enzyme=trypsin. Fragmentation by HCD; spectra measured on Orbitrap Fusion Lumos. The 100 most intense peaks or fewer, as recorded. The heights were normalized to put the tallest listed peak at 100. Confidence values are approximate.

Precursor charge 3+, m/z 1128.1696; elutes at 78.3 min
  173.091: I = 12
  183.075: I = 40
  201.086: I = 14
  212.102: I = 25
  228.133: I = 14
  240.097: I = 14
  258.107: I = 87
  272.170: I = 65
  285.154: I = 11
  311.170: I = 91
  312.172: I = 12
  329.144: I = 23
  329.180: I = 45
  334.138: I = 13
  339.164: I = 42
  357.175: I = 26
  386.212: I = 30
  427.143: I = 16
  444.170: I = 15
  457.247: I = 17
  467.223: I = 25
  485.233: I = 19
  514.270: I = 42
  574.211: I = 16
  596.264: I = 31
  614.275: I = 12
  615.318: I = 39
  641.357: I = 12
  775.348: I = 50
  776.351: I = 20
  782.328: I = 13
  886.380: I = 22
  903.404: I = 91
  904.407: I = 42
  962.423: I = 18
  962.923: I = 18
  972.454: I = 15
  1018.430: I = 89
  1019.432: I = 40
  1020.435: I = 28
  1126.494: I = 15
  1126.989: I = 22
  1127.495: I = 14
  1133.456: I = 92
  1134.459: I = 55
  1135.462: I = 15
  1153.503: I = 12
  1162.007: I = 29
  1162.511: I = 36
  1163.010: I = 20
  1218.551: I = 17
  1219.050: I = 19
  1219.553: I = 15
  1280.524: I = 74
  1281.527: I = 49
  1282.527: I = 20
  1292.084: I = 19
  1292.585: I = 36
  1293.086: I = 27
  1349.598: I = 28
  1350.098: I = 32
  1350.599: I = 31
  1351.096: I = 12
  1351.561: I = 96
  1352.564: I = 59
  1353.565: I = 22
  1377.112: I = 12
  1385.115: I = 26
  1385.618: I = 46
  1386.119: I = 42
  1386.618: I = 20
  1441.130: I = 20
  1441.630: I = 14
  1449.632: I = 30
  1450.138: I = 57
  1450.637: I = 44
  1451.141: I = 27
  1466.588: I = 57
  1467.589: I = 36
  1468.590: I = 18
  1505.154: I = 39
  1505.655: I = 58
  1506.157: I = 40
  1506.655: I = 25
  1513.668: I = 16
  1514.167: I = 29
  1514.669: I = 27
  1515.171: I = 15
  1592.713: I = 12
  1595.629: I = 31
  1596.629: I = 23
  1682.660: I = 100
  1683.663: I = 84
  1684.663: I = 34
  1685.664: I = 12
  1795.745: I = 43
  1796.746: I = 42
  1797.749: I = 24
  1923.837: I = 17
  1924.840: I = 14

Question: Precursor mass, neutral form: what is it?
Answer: A neutral mass of 3381.487 Da follows from (m/z − 1.00728) × 3.

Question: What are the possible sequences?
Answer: EAGVQEADFLANVDKLSEDAFDDQC[+57.0215]TGANPR - 99%

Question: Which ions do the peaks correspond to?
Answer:
| m/z | ion |
|---|---|
| 272.17 | y2 |
| 386.21 | y3 |
| 457.25 | y4 |
| 514.27 | y5 |
| 615.32 | y6 |
| 775.35 | y7 |
| 903.40 | y8 |
| 1018.43 | y9 |
| 1133.46 | y10 |
| 1280.52 | y11 |
| 1351.56 | y12 |
| 1466.59 | y13 |
| 1595.63 | y14 |
| 1682.66 | y15 |
| 1795.75 | y16 |
| 1923.84 | y17 |
| 962.42 | y17++ |
| 1126.49 | y20++ |
| 1162.01 | y21++ |
| 1218.55 | y22++ |
| 1292.08 | y23++ |
| 1349.60 | y24++ |
| 1385.12 | y25++ |
| 1449.63 | y26++ |
| 1513.67 | y27++ |
| 201.09 | b2 |
| 258.11 | b3 |
| 357.18 | b4 |
| 485.23 | b5 |
| 614.28 | b6 |
| 886.38 | y8-NH3 |
| 1153.50 | y21-NH3++ |
| 1441.13 | y26-NH3++ |
| 1505.15 | y27-NH3++ |
| 183.08 | b2-H2O |
| 240.10 | b3-H2O |
| 339.16 | b4-H2O |
| 467.22 | b5-H2O |
| 596.26 | b6-H2O |
| 782.33 | b8-H2O |
| 173.09 | a2 |
| 329.18 | a4 |
| 212.10 | internal NP |
| 228.13 | internal VQ |
| 285.15 | internal GVQ |
| 329.14 | internal QEA |
| 334.14 | internal ADF |
| 444.17 | internal QEAD |
| 776.35 | y7 M+1 |
| 904.41 | y8 M+1 |
| 962.92 | y17++ M+1 |
| 1019.43 | y9 M+1 |
| 1020.44 | y9 M+2 |
| 1126.99 | y20++ M+1 |
| 1127.50 | y20++ M+2 |
| 1134.46 | y10 M+1 |
| 1135.46 | y10 M+2 |
| 1162.51 | y21++ M+1 |
| 1163.01 | y21++ M+2 |
| 1219.05 | y22++ M+1 |
| 1219.55 | y22++ M+2 |
| 1281.53 | y11 M+1 |
| 1282.53 | y11 M+2 |
| 1292.59 | y23++ M+1 |
| 1293.09 | y23++ M+2 |
| 1350.10 | y24++ M+1 |
| 1350.60 | y24++ M+2 |
| 1351.10 | y24++ M+3 |
| 1352.56 | y12 M+1 |
| 1353.57 | y12 M+2 |
| 1385.62 | y25++ M+1 |
| 1386.12 | y25++ M+2 |
| 1386.62 | y25++ M+3 |
| 1441.63 | y26-NH3++ M+1 |
| 1450.14 | y26++ M+1 |
| 1450.64 | y26++ M+2 |
| 1451.14 | y26++ M+3 |
| 1467.59 | y13 M+1 |
| 1468.59 | y13 M+2 |
| 1505.66 | y27-NH3++ M+1 |
| 1506.16 | y27-NH3++ M+2 |
| 1506.66 | y27-NH3++ M+3 |
| 1514.17 | y27++ M+1 |
| 1514.67 | y27++ M+2 |
| 1515.17 | y27++ M+3 |
| 1596.63 | y14 M+1 |
| 1683.66 | y15 M+1 |
| 1684.66 | y15 M+2 |
| 1685.66 | y15 M+3 |
| 1796.75 | y16 M+1 |
| 1797.75 | y16 M+2 |
| 1924.84 | y17 M+1 |

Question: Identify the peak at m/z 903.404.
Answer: At m/z 903.404: y8, corresponding to the last 8 residues (QCTGANPR), charge 1+.